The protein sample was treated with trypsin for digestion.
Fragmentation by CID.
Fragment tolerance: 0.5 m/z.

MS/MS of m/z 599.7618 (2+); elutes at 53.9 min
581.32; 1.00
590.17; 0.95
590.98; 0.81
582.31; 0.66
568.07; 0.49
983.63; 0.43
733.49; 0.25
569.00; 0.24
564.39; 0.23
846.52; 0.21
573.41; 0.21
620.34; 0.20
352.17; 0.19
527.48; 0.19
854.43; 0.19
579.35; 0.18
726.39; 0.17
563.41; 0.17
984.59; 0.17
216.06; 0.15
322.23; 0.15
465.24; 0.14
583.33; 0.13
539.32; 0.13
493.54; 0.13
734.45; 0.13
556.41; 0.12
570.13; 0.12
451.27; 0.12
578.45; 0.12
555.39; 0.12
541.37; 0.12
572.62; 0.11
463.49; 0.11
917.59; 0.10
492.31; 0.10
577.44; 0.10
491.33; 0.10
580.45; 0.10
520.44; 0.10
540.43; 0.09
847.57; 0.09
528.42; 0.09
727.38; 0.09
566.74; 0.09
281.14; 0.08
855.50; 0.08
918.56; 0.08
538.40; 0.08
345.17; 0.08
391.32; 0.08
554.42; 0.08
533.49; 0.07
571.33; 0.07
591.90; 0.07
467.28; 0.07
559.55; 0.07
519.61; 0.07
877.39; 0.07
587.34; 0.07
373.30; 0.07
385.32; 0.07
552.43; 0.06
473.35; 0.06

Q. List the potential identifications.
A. {"SQEQM(+15.99)QEFR": 0.99}

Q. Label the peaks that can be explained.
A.
983.63,y7
620.34,b5
854.43,y6
579.35,y4
726.39,y5
984.59,y7 M+1
216.06,b2
322.23,y2
556.41,y8++
451.27,y3
492.31,y7++
727.38,y5 M+1
855.50,y6 M+1
345.17,b3
877.39,b7
473.35,b4

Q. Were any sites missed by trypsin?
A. There are none.

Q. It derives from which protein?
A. Alpha-actinin-4 (ACTN4, O43707), residues 763 to 771.

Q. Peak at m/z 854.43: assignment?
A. The ion observed at m/z 854.43 is y6. It represents the last 6 residues (QMQEFR), charge 1+.

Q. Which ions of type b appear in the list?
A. b2, b3, b4, b5 and b7.